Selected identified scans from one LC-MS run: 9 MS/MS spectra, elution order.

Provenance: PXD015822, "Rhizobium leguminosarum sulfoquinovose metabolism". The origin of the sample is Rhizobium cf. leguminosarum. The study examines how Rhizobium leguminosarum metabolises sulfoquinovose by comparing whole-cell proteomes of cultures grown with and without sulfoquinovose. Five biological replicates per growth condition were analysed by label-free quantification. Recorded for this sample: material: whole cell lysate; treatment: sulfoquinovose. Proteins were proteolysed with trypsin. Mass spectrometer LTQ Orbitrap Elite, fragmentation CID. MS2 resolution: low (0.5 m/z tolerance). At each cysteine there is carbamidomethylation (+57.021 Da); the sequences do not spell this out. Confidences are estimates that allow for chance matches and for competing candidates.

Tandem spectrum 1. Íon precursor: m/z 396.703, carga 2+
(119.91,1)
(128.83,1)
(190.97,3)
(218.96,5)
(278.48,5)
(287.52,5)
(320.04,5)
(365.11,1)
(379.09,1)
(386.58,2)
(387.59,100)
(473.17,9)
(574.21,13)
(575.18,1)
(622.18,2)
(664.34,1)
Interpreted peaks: parent-18(2+) 387.59, y5 574.21, y4 473.17, b3 320.04, y5(2+) 287.52, b2 218.96, y5-18(2+) 278.48, a2 190.97, y5 iso1 575.18
Top hit: FATPNSR
Confidence: 0.85

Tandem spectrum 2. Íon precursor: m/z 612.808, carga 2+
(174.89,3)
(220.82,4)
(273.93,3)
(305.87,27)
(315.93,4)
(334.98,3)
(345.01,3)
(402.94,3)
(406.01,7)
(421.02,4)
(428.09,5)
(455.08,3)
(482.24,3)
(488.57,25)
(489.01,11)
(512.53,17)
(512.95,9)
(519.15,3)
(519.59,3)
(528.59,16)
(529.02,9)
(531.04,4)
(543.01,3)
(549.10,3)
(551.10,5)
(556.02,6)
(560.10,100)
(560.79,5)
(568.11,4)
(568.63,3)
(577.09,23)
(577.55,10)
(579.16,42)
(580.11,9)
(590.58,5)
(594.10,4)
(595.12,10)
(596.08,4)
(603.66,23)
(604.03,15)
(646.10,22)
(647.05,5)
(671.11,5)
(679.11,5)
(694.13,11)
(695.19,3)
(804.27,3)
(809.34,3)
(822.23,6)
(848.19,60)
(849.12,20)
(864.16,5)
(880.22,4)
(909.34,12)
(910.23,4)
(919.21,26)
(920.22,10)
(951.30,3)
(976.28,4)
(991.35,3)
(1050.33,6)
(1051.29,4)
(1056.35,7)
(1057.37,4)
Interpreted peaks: y5 579.16, parent-18(2+) 603.66, y10(2+) 577.09, b6 646.10, y9(2+) 528.59, y8 909.34, y6 694.13, y5 iso1 580.11, y9 1056.35, b10 1050.33, y7 822.23, b6 iso1 647.05, y8 iso1 910.23, b8 880.22, b3 315.93, b10 iso1 1051.29, y9 iso1 1057.37, b5 531.04, y3 345.01, y6 iso1 695.19, b9 951.30, y1 174.89, y8(2+) 455.08, y7-18 804.27, y4 482.24, y2 273.93
Top hit: APFSQDPHAVR
Confidence: 0.99

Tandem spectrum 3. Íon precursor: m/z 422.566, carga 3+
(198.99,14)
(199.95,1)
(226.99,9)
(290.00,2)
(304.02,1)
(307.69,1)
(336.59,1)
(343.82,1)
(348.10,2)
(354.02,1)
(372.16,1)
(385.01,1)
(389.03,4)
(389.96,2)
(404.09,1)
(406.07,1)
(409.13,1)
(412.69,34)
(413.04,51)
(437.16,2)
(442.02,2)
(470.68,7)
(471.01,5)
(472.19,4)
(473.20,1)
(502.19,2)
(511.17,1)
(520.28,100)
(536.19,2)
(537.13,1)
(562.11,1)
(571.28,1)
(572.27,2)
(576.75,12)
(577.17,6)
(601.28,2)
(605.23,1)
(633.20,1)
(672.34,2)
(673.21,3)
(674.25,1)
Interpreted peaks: b5 or y9(2+) 520.28, a2 198.99, y10(2+) 576.75, b2 226.99, y8(2+) 470.68
Top hit: LLVGHLAEEER
Confidence: 0.99

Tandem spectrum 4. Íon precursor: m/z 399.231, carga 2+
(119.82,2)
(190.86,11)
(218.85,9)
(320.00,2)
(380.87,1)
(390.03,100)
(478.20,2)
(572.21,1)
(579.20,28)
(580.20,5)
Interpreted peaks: parent-18(2+) 390.03, y5 579.20, a2 190.86, b2 218.85, y5 iso1 580.20, y4 478.20, b3 320.00
Top hit: AFTAFLK
Confidence: 0.90

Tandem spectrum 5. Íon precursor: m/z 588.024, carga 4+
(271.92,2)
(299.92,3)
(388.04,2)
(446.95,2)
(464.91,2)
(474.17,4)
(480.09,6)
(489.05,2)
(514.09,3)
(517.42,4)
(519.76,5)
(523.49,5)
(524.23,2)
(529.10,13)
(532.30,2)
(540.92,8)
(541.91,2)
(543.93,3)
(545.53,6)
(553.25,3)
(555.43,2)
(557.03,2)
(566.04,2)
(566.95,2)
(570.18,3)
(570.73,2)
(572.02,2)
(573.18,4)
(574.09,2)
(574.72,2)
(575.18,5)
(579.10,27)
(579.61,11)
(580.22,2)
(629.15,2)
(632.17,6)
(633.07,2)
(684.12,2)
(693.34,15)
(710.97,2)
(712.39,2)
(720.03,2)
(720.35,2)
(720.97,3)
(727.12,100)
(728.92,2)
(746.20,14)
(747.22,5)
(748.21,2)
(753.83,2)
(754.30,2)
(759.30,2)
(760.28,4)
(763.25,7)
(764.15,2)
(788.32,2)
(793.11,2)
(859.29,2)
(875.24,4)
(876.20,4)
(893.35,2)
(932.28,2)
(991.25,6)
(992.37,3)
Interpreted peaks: y18(3+) 727.12, y17(3+) 693.34, y6 746.20, y6 iso1 747.22, y4 575.18
Top hit: AVTPDAEHKYDNDFGNEWLK
Confidence: 0.98

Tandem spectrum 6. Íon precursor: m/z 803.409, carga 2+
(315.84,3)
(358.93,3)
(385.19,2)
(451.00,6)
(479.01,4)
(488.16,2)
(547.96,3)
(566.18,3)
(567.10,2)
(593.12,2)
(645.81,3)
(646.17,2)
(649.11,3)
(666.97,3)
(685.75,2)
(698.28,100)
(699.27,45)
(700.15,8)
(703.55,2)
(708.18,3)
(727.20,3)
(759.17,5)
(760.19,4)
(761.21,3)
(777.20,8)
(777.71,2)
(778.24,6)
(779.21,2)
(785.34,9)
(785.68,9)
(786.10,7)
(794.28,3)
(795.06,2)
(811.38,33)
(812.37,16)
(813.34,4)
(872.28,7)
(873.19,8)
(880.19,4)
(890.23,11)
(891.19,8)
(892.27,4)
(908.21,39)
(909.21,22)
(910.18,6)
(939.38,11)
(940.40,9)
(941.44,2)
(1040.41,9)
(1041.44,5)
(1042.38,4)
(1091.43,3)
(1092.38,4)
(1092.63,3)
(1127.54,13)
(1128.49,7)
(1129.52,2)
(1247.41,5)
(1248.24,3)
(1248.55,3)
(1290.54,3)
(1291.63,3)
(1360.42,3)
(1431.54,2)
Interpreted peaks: y6 698.28, y6 iso1 699.27, b8 908.21, y7 811.38, b8 iso1 909.21, y7 iso1 812.37, y10 1127.54, y8 939.38, b8-18 890.23, y9 1040.41, b7-18 777.20, y10 iso1 1128.49, a4 451.00, y9 iso1 1041.44, b11 1247.41, b4 479.01, b6-18 649.11, b5 566.18, y11(2+) 645.81, b3 315.84, b11 iso1 1248.24, b6 666.97, y11 1290.54, b12 1360.42, b13 1431.54, y4 488.16
Top hit: AEDYSTQIPLELAR
Confidence: 0.99

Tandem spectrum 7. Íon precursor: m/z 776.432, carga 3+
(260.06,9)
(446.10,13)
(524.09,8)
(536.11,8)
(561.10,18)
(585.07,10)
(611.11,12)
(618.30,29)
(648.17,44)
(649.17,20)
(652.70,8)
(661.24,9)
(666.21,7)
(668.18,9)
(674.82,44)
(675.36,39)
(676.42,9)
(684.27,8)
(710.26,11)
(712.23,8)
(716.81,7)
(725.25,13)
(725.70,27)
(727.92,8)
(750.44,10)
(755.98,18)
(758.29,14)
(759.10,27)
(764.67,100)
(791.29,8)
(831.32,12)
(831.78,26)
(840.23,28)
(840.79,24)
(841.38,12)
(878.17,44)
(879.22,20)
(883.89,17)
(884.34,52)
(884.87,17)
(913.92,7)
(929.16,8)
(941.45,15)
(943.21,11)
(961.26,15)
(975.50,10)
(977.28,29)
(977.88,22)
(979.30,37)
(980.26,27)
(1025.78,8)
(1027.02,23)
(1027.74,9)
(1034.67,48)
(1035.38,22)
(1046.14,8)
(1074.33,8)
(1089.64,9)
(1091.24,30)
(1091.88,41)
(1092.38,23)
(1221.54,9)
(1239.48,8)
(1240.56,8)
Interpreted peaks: b17(2+) 884.34, b20(2+) 1034.67, y6 648.17, y8 878.17, b13(2+) 674.82, y9 979.30, b21(2+) 1091.24, b19(2+) 977.28, b12(2+) 618.30, b16(2+) 840.23, y9 iso1 980.26, b14(2+) 725.70, y8 iso1 879.22, y6 iso1 649.17, y5 561.10, b18(2+) 941.45, y9-18 961.26, y4 446.10, y15(2+) or b16-18(2+) 831.32, b10 975.50, y2 260.06, y10-18 1074.33, y11 1239.48, b7 666.21
Top hit: KLPAQAGVPIIFLTTESDADLK
Confidence: 0.99

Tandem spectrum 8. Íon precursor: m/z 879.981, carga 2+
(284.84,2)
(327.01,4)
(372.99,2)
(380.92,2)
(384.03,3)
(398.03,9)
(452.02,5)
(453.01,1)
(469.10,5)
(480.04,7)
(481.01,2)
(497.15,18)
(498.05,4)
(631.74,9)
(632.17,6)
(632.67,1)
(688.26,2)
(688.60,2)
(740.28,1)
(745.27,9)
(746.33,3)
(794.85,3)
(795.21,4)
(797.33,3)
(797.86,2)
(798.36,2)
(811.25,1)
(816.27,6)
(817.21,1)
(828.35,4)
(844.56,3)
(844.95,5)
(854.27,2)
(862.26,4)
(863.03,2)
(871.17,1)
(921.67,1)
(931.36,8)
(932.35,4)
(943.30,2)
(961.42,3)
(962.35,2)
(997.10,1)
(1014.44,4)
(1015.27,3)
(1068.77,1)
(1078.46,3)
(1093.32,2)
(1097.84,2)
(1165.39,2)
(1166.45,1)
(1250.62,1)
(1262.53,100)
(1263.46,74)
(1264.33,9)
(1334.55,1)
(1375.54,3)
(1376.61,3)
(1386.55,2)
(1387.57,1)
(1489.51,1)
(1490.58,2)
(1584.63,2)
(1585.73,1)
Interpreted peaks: y12 1262.53, y12 iso1 1263.46, b5 497.15, y7 745.27, y12(2+) 631.74, y9 931.36, b5-17 480.04, y8 816.27, a5 469.10, b5 iso1 498.05, b10 1014.44, y9 iso1 932.35, b8 828.35, y7 iso1 746.33, b10 iso1 1015.27, y10 1078.46, b4 384.03, y15(2+) 794.85, y13 1375.54, y13 iso1 1376.61, b9 943.30, y13(2+) 688.26, y3 372.99, b14 1386.55, b5-17 iso1 481.01, b14 iso1 1387.57, y8 iso1 817.21
Top hit: VAVNIPSFDAPAGFVVR
Confidence: 0.99

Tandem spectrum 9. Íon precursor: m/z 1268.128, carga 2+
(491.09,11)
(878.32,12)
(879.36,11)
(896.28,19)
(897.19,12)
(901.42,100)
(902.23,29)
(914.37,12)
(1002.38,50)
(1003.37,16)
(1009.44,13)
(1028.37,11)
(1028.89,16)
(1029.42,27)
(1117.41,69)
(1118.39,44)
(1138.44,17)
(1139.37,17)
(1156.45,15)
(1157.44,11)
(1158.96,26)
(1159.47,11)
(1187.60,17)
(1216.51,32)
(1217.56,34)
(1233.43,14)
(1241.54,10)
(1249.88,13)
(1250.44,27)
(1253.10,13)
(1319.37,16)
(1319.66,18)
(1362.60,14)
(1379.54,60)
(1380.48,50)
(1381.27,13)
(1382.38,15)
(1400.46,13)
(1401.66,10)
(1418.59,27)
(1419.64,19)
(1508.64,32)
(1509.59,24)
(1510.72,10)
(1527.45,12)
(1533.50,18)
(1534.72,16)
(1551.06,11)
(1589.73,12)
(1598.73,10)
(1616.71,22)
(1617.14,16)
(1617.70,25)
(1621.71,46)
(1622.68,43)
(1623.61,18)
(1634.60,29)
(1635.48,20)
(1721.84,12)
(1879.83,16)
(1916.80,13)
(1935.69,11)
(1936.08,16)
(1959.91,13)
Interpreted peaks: y8 901.42, y10 1117.41, y12 1379.54, y9 1002.38, y12 iso1 1380.48, y14 1621.71, y10 iso1 1118.39, y14 iso1 1622.68, y13 1508.64, y11 1216.51, b15 1634.60, y8 iso1 902.23, b13 1418.59, y13 iso1 1509.59, b15-18 1616.71, b15 iso1 1635.48, b13 iso1 1419.64, b9-18 896.28, b14 1533.50, b12 1319.66, b11-18 1138.44, y9 iso1 1003.37, b11 1156.45, b10-18 1009.44, b9 914.37, b9-18 iso1 897.19, b11 iso1 1157.44, y4 491.09
Top hit: EIEDLGGTVLEYVDTPIAETSQR
Confidence: 0.90